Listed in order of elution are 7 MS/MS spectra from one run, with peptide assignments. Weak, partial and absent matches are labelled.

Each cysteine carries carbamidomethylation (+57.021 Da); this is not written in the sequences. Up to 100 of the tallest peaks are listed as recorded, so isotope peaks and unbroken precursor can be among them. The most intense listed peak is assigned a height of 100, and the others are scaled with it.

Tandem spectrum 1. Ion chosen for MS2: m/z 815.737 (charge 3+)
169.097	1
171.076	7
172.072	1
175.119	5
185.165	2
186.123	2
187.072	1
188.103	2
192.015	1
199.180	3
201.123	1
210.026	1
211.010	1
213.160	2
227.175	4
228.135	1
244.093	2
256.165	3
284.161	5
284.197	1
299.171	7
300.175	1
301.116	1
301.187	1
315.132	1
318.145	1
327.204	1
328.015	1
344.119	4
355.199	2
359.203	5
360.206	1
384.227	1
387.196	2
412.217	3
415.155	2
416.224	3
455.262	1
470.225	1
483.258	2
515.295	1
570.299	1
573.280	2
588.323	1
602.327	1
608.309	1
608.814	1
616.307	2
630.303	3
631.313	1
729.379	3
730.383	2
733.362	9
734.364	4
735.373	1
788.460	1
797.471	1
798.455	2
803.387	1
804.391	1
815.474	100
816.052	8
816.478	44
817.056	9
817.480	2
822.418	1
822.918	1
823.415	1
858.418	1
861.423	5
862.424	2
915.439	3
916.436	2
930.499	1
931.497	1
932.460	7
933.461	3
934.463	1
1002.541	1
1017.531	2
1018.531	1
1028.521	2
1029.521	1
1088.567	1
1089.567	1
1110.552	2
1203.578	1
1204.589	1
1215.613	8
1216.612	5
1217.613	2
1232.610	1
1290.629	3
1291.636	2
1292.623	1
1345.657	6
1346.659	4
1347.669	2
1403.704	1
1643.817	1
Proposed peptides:
* GEP(+15.99)GLQGFP(+15.99)GKP(+15.99)GFLGEVGPP(+15.99)GMR	65%
* something else	35%
Fragment ions:
175.119 y1
187.072 b2
470.225 b5
573.280 y5
630.303 y6
729.379 y7
730.383 y7 13C
822.418 y16(2+)
822.918 y16(2+) 13C
823.415 y16(2+) 13C2
858.418 y8
915.439 y9
916.436 y9 13C
1028.521 y10
1029.521 y10 13C
1232.610 y12
1345.657 y13
1346.659 y13 13C
1347.669 y13 13C2
1643.817 y16

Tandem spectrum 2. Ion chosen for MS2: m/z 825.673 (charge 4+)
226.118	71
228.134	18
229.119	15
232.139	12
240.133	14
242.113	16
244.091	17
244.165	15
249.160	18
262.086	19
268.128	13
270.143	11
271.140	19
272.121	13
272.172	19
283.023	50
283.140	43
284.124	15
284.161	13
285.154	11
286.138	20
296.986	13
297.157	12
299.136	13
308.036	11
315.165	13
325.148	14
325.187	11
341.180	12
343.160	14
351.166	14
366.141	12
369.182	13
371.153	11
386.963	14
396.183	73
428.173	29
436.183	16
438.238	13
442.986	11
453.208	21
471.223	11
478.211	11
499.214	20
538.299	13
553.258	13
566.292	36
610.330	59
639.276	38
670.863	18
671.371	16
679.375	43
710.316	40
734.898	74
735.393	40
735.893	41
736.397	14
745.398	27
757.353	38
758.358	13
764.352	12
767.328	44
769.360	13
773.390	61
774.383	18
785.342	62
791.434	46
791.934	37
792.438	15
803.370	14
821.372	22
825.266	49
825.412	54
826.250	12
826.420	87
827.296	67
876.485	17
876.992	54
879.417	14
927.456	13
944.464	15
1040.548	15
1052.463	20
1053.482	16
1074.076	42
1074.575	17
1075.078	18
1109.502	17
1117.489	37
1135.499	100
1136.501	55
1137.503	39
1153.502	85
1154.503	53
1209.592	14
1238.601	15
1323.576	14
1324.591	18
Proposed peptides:
* GPSGEAGTAGPP(+15.99)GTP(+15.99)GPQGLLGAP(+15.99)GILGLP(+15.99)GSRGER	35%
* something else	65%
Fragment ions:
226.118 int. AGP
242.113 b3
268.128 int. GPP(+15.99)
271.140 a4
272.121 int. P(+15.99)GT
283.140 int. GPQ
284.161 int. P(+15.99)GI
299.136 b4
325.148 int. GPP(+15.99)G
341.180 int. GLP(+15.99)G
371.153 int. PSGE
396.183 int. P(+15.99)GPQ
428.173 b5
453.208 int. P(+15.99)GPQG
499.214 b6
566.292 int. P(+15.99)GPQGL
639.276 b8-18
670.863 y13(2+)
710.316 b9-18
734.898 y15(2+)
735.393 y15(2+) 13C
735.893 y15(2+) 13C2
736.397 y15(2+) 13C3
757.353 y7-17
758.358 y7-17 13C
767.328 b10-18
774.383 y7
785.342 b10
791.434 y16(2+)
791.934 y16(2+) 13C
792.438 y16(2+) 13C2
876.485 y18(2+)
927.456 y9-17
1040.548 y10-17
1052.463 b13
1074.076 y22(2+)
1074.575 y22(2+) 13C
1075.078 y22(2+) 13C2
1135.499 b14-18
1136.501 b14-18 13C
1137.503 b14-18 13C2
1153.502 b14
1154.503 b14 13C
1323.576 b16
1324.591 b16 13C

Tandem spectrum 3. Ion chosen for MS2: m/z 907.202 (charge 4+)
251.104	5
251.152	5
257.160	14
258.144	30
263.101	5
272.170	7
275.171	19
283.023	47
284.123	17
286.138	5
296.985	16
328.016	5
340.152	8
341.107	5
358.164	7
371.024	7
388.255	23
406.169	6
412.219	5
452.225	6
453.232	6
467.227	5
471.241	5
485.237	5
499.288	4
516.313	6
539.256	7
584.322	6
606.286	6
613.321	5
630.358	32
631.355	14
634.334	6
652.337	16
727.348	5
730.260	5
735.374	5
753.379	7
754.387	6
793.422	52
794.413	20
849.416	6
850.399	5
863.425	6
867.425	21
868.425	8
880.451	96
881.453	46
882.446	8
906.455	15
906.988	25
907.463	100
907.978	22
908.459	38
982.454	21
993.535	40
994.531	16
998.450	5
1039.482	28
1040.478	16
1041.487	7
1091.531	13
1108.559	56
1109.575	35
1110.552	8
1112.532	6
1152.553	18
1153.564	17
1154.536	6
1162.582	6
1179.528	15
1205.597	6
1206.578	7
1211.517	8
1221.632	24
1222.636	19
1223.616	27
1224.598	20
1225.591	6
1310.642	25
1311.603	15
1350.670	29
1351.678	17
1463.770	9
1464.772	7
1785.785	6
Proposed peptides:
* LSHNSLTNN(+0.98)GLASNTFNSSSLLELDLSYNQLQK via the M+2 peak	90%
Molecular formula: C155H247N43O57
Monoisotopic mass: 3622.7751 Da
Source protein: Fibromodulin (FMOD, Q06828)
Protein positions: 275-307
Fragment ions:
251.104 int. SY
257.160 y2-18
258.144 y2-17
275.171 y2
286.138 int. N(+0.98)GL
388.255 y3
406.169 int. YNQ
452.225 b4
471.241 int. LELD
499.288 y4-17
516.313 y4
539.256 b5
613.321 y5-17
630.358 y5
631.355 y5 13C
634.334 b6-18
652.337 b6
735.374 b7-18
753.379 b7
754.387 b7 13C
793.422 y6
849.416 b8-18
850.399 b8-17
863.425 y7-17
867.425 b8
868.425 b8 13C
880.451 y7
881.453 y7 13C
982.454 b9
993.535 y8
994.531 y8 13C
1039.482 b10
1040.478 b10 13C
1041.487 b10 13C2
1091.531 y9-17
1108.559 y9
1152.553 b11
1153.564 b11 13C
1205.597 b12-18
1206.578 b12-17
1221.632 y10
1222.636 y10 13C
1223.616 b12
1310.642 b13
1350.670 y11
1351.678 y11 13C
1463.770 y12
1464.772 y12 13C

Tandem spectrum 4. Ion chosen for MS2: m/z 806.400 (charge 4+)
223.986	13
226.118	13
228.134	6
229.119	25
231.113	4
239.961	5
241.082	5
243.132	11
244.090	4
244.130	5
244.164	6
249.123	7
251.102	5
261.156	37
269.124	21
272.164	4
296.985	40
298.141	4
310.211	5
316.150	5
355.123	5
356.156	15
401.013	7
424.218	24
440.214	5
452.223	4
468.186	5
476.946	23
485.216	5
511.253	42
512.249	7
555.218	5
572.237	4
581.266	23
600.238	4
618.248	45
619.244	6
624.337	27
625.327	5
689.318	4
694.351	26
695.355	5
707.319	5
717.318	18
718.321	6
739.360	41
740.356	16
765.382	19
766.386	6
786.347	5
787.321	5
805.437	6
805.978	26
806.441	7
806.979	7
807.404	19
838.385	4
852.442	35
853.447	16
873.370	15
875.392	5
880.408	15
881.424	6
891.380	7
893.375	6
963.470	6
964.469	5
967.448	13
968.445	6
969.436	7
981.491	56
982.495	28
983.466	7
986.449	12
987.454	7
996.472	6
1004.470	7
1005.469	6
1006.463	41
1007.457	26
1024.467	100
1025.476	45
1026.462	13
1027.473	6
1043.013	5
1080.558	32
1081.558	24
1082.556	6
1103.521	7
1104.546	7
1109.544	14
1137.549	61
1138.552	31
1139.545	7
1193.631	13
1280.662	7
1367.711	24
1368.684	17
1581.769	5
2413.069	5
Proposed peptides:
* LSHNELADSGIPGNSFNVSSLVELDLSYNK via the M+3 peak	35%
* LSHNELADSGIPGN(+0.98)SFNVSSLVELDLSYNK via the M+2 peak	35%
* LSHNELADSGIPGNSFN(+0.98)VSSLVELDLSYNK via the M+2 peak	30%
The extra dalton could be deamidation or an isotope peak.
Source protein: Lumican (LUM, P51884)
Protein positions: 236-265
Fragment ions for the leading candidate:
229.119 int. VE
243.132 int. EL
244.090 int. NE
244.130 y2-17
251.102 int. SY
261.156 y2
269.124 int. PGN
298.141 int. DLS-18
316.150 int. DLS
356.156 int. PGNS
424.218 y3
452.223 b4
468.186 int. SHNE
511.253 y4
581.266 b5
624.337 y5
694.351 b6
695.355 b6 13C
739.360 y6
765.382 b7
766.386 b7 13C
852.442 y7
853.447 y7 13C
880.408 b8
963.470 y8-18
964.469 y8-18 13C
967.448 b9
968.445 b9 13C
981.491 y8
982.495 y8 13C
996.472 a10
1006.463 b10-18
1007.457 b10-18 13C
1024.467 b10
1025.476 b10 13C
1080.558 y9
1081.558 y9 13C
1082.556 y9 13C2
1137.549 b11
1138.552 b11 13C
1193.631 y10
1280.662 y11
1367.711 y12

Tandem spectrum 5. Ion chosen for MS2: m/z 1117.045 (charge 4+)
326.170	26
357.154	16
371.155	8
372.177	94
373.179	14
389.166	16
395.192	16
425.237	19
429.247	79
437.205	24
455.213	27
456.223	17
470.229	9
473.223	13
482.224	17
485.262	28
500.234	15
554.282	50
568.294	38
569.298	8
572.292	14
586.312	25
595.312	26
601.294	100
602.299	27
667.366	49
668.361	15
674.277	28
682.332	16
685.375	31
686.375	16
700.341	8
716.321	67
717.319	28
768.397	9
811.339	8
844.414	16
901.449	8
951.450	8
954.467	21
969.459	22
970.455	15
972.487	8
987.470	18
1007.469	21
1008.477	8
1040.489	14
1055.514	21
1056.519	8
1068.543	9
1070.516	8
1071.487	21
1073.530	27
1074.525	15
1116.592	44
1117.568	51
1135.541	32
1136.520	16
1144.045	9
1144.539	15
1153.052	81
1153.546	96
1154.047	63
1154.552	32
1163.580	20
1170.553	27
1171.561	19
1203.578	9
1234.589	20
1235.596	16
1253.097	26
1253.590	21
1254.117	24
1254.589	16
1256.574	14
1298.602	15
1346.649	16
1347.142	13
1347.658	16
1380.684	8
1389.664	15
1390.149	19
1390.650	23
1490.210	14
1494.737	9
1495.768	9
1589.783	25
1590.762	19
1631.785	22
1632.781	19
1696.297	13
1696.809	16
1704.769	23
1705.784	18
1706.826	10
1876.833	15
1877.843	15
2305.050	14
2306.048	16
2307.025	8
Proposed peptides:
* LEELTVTDATPDSLSLSWTVPEGQFDHFLVQYKN(+0.98)GDGQPK via the M+2 peak	90%
Molecular formula: C200H300N48O68
Monoisotopic mass: 4462.1493 Da
Source protein: Tenascin-X (TNXB, P22105)
Protein positions: 2306-2345
Fragment ions:
326.170 int. VPE
372.177 b3
373.179 b3 13C
389.166 int. TDAT
429.247 y4
473.223 int. EELT
485.262 b4
500.234 int. PDSLS
568.294 b5-18
569.298 b5-18 13C
586.312 b5
601.294 y6
602.299 y6 13C
667.366 b6-18
674.277 int. PEGQFD
685.375 b6
686.375 b6 13C
716.321 y7
717.319 y7 13C
768.397 b7-18
844.414 y8
901.449 b8
954.467 b9-18
972.487 b9
1007.469 y9
1008.477 y9 13C
1055.514 b10-18
1056.519 b10-18 13C
1073.530 b10
1074.525 b10 13C
1135.541 y10
1144.045 y20-18(2+)
1144.539 y20-17(2+)
1153.052 y20(2+)
1153.546 y20(2+) 13C
1154.047 y20(2+) 13C2
1154.552 y20(2+) 13C3
1234.589 y11
1235.596 y11 13C
1253.097 y22(2+)
1253.590 y22(2+) 13C
1380.684 y24-18(2+)
1389.664 y24(2+)
1494.737 y13
1589.783 y28(2+)
1631.785 y14
1632.781 y14 13C
2305.050 y20
2306.048 y20 13C

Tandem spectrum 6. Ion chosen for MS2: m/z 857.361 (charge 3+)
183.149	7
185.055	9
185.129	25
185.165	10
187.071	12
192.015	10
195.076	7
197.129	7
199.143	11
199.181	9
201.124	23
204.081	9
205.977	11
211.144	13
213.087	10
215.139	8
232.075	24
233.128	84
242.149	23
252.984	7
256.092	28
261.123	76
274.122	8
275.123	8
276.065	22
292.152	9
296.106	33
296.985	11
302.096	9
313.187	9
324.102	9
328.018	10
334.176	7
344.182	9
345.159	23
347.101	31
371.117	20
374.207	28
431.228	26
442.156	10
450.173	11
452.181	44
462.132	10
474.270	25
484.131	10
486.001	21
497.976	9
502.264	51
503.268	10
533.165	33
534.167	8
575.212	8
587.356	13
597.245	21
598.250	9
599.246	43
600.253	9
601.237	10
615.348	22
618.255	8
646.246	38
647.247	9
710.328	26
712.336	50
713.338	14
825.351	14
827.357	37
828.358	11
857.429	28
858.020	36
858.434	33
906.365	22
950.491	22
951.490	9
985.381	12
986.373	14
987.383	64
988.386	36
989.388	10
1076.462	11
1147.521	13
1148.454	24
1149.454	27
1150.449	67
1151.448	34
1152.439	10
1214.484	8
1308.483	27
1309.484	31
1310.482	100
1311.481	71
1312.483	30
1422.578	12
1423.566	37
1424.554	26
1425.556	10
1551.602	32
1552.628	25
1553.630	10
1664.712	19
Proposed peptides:
* ADDCALPYLGAICYCDLFCN(+0.98)R via the M+2 peak	25%
* something else	75%
Fragment ions:
187.071 b2
302.096 b3
450.173 y3
462.132 b4
533.165 b5
534.167 b5 13C
597.245 y4
598.250 y4 13C
618.255 a6
646.246 b6
647.247 b6 13C
710.328 y5
825.351 y6
906.365 b8
985.381 y7
1076.462 b10
1147.521 b11
1148.454 y8
1149.454 y8 13C
1150.449 y8 13C2
1151.448 y8 13C3
1308.483 y9
1309.484 y9 13C
1310.482 y9 13C2
1311.481 y9 13C3

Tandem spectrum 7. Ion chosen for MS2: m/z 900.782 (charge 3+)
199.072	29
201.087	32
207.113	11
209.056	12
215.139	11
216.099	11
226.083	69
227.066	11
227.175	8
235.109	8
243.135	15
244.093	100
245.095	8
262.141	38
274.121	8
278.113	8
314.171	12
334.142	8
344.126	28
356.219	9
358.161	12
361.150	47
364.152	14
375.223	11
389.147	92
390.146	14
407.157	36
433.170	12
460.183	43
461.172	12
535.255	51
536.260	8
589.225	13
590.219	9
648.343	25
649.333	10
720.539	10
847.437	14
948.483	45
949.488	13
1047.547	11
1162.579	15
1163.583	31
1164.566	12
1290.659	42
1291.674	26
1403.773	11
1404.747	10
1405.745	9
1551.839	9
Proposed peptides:
* ENYAELLEDAFLKN(+0.98)VTAQICIDK via the M+2 peak	90%
Molecular formula: C119H188N28O41S
Monoisotopic mass: 2697.3207 Da
Source protein: Collagen alpha-1(VI) chain (COL6A1, P12109)
Protein positions: 791-813
Fragment ions:
201.087 int. AE
207.113 int. YA-28
215.139 int. EL-28
216.099 a2
226.083 b2-18
227.066 b2-17
227.175 int. LL
235.109 int. YA
243.135 int. EL
244.093 b2
245.095 b2 13C
262.141 y2
274.121 int. IC
278.113 int. NY
314.171 int. AEL
334.142 int. DAF
356.219 int. ELL
358.161 int. LED
364.152 int. YAE
375.223 y3
389.147 b3-18
390.146 b3-18 13C
407.157 b3
460.183 b4-18
461.172 b4-17
535.255 y4
536.260 y4 13C
589.225 b5-18
648.343 y5
847.437 y7
948.483 y8
949.488 y8 13C
1047.547 y9
1162.579 y10
1163.583 y10 13C
1403.773 y12

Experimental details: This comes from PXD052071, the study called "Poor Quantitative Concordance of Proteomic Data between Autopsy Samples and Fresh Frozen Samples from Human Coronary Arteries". This one is from Homo sapiens. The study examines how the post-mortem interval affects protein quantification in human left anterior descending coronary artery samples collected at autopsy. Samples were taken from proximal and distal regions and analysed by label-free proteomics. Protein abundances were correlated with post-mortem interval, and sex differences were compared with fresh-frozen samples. The proteins had been digested by trypsin. Fragmentation: HCD; instrument: Q Exactive HF.